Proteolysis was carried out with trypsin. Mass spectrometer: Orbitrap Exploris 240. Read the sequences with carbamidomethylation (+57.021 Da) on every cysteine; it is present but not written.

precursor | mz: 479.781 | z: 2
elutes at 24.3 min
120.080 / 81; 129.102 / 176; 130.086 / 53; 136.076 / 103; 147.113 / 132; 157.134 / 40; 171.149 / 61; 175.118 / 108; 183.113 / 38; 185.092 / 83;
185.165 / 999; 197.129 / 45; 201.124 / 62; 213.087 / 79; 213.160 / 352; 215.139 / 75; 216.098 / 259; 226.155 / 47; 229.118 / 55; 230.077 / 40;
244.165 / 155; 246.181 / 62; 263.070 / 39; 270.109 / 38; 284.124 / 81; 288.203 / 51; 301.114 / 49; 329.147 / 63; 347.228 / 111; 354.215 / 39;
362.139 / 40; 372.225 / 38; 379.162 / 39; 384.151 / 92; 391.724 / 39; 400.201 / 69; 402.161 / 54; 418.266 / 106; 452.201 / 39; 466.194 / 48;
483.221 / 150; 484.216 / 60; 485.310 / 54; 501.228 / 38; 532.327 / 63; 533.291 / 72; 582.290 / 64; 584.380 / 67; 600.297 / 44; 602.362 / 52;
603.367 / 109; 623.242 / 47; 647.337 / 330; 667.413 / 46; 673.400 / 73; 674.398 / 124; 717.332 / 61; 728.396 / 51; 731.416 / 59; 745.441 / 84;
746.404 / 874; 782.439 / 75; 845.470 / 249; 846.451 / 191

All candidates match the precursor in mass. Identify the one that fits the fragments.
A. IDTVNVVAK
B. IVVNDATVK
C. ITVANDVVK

Answer: B

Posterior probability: 99%
Peak annotations: 185.17 = a2, 746.40 = y7, 213.16 = b2, 647.34 = y6, 845.47 = y8, 129.10 = y1-H2O, 147.11 = y1, 347.23 = y3, 418.27 = y4, 533.29 = y5, 329.15 = internal VND, 201.12 = y4-NH3 2+, 246.18 = y2, 402.16 = internal NDAT, 130.09 = y1-NH3, 728.40 = y7-H2O, 301.11 = internal NDA, 230.08 = internal ND